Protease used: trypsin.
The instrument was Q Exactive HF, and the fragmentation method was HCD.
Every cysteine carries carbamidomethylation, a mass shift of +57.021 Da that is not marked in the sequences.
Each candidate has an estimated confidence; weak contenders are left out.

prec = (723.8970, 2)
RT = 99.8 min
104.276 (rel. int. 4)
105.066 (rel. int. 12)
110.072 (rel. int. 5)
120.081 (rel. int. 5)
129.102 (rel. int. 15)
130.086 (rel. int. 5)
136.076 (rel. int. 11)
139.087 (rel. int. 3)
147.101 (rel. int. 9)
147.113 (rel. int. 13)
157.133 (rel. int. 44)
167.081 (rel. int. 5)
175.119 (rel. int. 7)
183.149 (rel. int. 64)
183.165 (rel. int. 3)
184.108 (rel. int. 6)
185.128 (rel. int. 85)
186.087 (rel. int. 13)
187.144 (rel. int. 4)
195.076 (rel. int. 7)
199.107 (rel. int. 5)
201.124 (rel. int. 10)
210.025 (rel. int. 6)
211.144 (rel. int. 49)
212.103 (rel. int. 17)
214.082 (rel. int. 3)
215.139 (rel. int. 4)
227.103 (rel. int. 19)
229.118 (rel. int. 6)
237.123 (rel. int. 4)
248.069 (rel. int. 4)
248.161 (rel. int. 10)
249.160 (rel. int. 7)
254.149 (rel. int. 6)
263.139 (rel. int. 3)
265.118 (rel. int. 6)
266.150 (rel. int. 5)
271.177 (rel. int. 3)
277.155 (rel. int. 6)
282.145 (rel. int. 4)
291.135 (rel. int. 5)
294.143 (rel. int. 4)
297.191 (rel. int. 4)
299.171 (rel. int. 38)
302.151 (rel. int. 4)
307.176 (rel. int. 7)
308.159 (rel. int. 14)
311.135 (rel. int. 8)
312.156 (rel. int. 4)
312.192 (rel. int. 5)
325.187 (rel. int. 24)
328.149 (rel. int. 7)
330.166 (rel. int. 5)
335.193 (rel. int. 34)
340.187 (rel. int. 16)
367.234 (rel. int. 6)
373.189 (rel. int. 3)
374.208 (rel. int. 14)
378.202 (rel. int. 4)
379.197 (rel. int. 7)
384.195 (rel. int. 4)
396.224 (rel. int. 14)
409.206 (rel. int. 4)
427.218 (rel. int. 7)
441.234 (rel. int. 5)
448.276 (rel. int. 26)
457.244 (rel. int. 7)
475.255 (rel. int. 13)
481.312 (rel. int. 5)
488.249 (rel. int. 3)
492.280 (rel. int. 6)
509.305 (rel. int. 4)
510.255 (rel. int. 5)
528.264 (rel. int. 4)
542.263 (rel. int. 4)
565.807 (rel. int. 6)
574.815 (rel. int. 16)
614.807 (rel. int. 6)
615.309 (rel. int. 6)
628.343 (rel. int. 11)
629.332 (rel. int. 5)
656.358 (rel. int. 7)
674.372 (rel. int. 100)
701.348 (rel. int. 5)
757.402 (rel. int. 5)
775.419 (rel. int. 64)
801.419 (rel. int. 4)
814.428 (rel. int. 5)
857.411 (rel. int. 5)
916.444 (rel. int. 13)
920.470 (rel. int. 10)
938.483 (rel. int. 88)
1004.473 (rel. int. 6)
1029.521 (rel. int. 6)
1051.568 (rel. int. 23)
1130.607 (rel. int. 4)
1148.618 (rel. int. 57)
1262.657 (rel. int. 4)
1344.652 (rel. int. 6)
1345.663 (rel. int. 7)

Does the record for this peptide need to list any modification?
Modifications to report: none.

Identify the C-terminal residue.
Lysine, K.

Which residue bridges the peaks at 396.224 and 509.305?
The difference is 113.081, which corresponds to leucine or isoleucine (L/I), residue mass 113.084.

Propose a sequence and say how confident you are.
  LANPLYTPEISTK	near certain

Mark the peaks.
- y6, 674.372
- y8, 938.483
- b2, 185.128
- int. PL-CO, 183.149
- y7, 775.419
- y10, 1148.618
- int. PL, 211.144
- a2, 157.133
- b3, 299.171
- y3, 335.193
- y4, 448.276
- int. NPL, 325.187
- y9, 1051.568
- int. PE, 227.103
- int. NP, 212.103
- int. PEI, 340.187
- y10++, 574.815
- y1-H2O, 129.102
- b4, 396.224
- int. PLY, 374.208
- int. PLYT, 475.255
- y1, 147.113
- int. AN, 186.087
- Y immonium, 136.076
- y2, 248.161
- y8-H2O, 920.470
- int. IS, 201.124
- b4-NH3, 379.197
- int. PEIS, 427.218
- int. LY-CO, 249.160
- y6-H2O, 656.358
- int. TPE, 328.149
- b5-NH3, 492.280
- int. NP-CO, 184.108
- y10-H2O++, 565.807
- int. LY, 277.155
- int. YT, 265.118
- a5, 481.312
- int. PLYTPE, 701.348
- y7-H2O, 757.402
- y1-NH3, 130.086
- int. EIS, 330.166
- int. TPEI, 441.234
- int. TP, 199.107
- int. EIS-H2O, 312.156
- int. PEIST, 528.264
- b3-NH3, 282.145
- y11, 1262.657
- int. YT-CO, 237.123
- y10-H2O, 1130.607
- b5, 509.305
- int. LYT, 378.202
- a3, 271.177
- int. NPLY, 488.249

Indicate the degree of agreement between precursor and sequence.
Expected m/z 723.8956; deviation +2.0 ppm.

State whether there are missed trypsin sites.
None.

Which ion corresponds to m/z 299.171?
The ion observed at m/z 299.171 is b3. It represents the first 3 residues (LAN), charge 1+.